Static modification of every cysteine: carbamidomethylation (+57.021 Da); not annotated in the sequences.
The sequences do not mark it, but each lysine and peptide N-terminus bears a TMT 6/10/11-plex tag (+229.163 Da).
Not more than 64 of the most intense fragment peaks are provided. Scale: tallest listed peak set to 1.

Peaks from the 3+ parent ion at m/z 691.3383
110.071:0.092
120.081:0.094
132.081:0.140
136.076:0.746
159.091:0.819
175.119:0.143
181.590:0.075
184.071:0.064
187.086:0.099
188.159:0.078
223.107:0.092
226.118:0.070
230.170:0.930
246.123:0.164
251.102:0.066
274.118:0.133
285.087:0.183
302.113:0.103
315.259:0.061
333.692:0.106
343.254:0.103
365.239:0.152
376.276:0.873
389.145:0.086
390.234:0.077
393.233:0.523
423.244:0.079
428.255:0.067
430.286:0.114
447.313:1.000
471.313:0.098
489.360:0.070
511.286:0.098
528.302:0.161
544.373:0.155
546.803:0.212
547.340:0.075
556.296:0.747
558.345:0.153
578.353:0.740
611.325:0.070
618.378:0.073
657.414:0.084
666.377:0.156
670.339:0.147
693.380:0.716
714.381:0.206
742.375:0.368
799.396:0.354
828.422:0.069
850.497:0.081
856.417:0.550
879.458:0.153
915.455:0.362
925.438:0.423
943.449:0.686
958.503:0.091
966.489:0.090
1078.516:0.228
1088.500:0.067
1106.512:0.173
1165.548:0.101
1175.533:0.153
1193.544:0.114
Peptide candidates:
1) YYWGGSYSWDMAK, probability 0.99
Elemental formula: C93[13C]8H136N18[15N]2O25S
Calculated monoisotopic mass: 2070.9915 Da
Precursor mass error: +0.7 ppm
Backbone bonds with an ion: 12 of 12
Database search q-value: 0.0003
Order taken from the database: none
Peaks accounted for: y2+ (447.313) | tag ion (230.170) | y1+ (376.276) | W immonium (159.091) | b2+ (556.296) | Y immonium (136.076) | y3+ (578.353) | y4+ (693.380) | b6+ (943.449) | b5+ (856.417) | b1+ (393.233) | b6-H2O+ (925.438) | b3+ (742.375) | a6+ (915.455) | b4+ (799.396) | a7+ (1078.516) | a3+ (714.381) | b7+ (1106.512) | int(SW-CO) (246.123) | a2+ (528.302) | b8-H2O+ (1175.533) | y5+ (879.458) | a1+ (365.239) | int(SW) (274.118) | b8+ (1193.544) | y2-NH3+ (430.286) | int(WD) (302.113) | a8+ (1165.548) | int(SY-CO) (223.107) | y6+ (966.489) | int(SWD) (389.145) | a5+ (828.422) | b7-H2O+ (1088.500) | int(SY) (251.102)
Probable second peptide in the scan: HIADLAGNAEVILPVPAFNVINGGSHAGNK, 5+, precursor 691.59. Ions: y3+ (547.340) | y4+ (618.378) | b4+ (666.377) | b6+ (850.497)

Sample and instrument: Organism of origin: Sus scrofa domesticus. Sample details: material: lung tissue; tmt mix: control and hydrogen sulfide inhalation lung samples; fraction: fraction 4. Cleaved with trypsin. Peptides were fragmented with HCD and the spectra were recorded on Orbitrap Fusion Lumos.